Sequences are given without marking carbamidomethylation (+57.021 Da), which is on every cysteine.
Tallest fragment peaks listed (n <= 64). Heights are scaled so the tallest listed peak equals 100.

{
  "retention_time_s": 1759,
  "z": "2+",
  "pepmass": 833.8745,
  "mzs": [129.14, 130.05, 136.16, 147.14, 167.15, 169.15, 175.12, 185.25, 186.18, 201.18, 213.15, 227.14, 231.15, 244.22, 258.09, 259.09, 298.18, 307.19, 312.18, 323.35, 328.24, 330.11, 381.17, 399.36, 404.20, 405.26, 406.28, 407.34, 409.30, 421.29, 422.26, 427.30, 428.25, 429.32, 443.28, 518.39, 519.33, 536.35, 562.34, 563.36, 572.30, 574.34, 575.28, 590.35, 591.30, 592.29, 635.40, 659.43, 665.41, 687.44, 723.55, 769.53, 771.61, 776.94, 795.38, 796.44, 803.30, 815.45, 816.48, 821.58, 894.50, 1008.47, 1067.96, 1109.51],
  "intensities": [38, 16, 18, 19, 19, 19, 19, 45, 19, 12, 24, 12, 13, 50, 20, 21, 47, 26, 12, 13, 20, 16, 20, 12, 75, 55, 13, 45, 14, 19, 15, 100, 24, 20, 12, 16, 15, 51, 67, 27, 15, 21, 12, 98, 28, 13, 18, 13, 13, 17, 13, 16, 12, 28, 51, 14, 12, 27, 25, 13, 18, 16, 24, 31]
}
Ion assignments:
m/z 147.14: y(1)
m/z 307.19: y(2)
m/z 421.29: y(3)
m/z 536.35: y(4)
m/z 635.40: y(5)
m/z 795.38: y(6)
m/z 894.50: y(7)
m/z 1008.47: y(8)
m/z 1109.51: y(9)
m/z 213.15: b(2)
m/z 328.24: b(3)
m/z 429.32: b(4)
m/z 659.43: b(6)
m/z 129.14: y(1)-H2O
m/z 404.20: y(3)-NH3
m/z 185.25: a(2)
m/z 796.44: y(6) M+1
Interpretation: VLDTETNVCVDNCK - firm, 99%
Molecular formula: C66H111N19O27S2; Precursor error: +0.4 ppm; Intensity explained: 30%; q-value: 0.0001; Species: Exaiptasia diaphana; Observed mass: 1665.734 Da; Order not shown by the fragments: V1-L2

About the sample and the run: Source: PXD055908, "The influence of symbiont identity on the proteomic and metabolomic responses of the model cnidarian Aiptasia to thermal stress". Taxonomy: Exaiptasia diaphana. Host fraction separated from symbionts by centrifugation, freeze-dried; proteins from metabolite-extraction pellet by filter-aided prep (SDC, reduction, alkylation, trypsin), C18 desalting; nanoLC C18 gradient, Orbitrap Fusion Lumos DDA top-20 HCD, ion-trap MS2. Sample conditions: material: host tissue fraction (symbionts removed). The peptides come from proteins digested with trypsin. Fragmentation by HCD; spectra measured on Orbitrap Fusion Lumos. Fragment tolerance: 0.5 m/z.